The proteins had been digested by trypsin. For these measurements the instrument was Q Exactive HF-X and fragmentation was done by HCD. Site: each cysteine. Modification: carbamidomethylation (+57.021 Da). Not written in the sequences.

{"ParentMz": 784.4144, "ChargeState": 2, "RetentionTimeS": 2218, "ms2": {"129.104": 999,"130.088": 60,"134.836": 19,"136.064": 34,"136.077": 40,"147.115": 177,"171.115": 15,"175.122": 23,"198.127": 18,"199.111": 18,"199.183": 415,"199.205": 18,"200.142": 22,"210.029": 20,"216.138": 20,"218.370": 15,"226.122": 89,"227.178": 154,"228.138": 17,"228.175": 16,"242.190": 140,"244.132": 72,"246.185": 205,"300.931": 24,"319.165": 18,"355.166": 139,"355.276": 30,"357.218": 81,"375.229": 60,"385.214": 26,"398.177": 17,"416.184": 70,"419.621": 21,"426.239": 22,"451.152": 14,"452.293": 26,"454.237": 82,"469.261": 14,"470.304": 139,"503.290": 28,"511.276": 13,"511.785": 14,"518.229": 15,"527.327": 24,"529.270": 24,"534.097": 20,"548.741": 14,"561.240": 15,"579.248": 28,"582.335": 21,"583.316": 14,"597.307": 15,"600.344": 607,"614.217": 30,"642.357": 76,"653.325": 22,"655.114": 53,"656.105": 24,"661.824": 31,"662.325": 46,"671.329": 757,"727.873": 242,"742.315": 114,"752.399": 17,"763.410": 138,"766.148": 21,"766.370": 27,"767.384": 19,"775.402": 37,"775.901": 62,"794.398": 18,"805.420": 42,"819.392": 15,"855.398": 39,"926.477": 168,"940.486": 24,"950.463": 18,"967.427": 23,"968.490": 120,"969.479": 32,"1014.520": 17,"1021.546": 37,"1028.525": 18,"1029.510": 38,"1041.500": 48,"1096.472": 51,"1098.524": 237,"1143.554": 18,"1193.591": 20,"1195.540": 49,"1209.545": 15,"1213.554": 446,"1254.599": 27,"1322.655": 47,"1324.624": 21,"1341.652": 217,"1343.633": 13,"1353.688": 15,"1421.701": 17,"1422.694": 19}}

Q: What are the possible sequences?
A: ILKDGDYYPQEVK 0.99

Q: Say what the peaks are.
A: 129.104 = y1-H2O, 130.088 = y1-NH3, 136.077 = imm Y, 147.115 = y1, 198.127 = PQ-CO internal, 199.183 = a2, 216.138 = KD-CO internal, 226.122 = PQ internal, 227.178 = b2, 228.175 = y2-H2O, 242.190 = LK internal, 244.132 = KD internal, 246.185 = y2, 355.166 = PQE internal, 355.276 = b3, 357.218 = y3-H2O, 375.229 = y3, 416.184 = KDGD internal, 451.152 = DGDY internal, 452.293 = b4-H2O, 454.237 = PQEV internal, 470.304 = b4, 503.290 = y4, 518.229 = YPQE internal, 527.327 = b5, 582.335 = y5-H2O, 583.316 = y5-NH3, 597.307 = b10++, 600.344 = y5, 642.357 = b6, 661.824 = b11++, 662.325 = y11-H2O++, 671.329 = y11++, 727.873 = y12++, 763.410 = y6, 775.402 = p-H2O++, 775.901 = p-NH3++, 805.420 = b7, 926.477 = y7, 940.486 = a8, 968.490 = b8, 1041.500 = y8, 1098.524 = y9, 1193.591 = b10, 1195.540 = y10-H2O, 1213.554 = y10, 1322.655 = b11, 1324.624 = y11-NH3, 1341.652 = y11

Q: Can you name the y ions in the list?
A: y1, y2, y3, y4, y5, y6, y7, y8, y9, y10, y11 and y12.

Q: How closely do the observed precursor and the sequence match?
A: We calculate m/z 784.4038, so the error is +13.6 ppm.

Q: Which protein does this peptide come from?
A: Coproporphyrin III ferrochelatase (hemH, A0A2X0R689, Brochothrix thermosphacta), residues 188 to 200.

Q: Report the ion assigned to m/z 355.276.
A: What appears at m/z 355.276 is b3, namely the first 3 residues (ILK), charge 1+.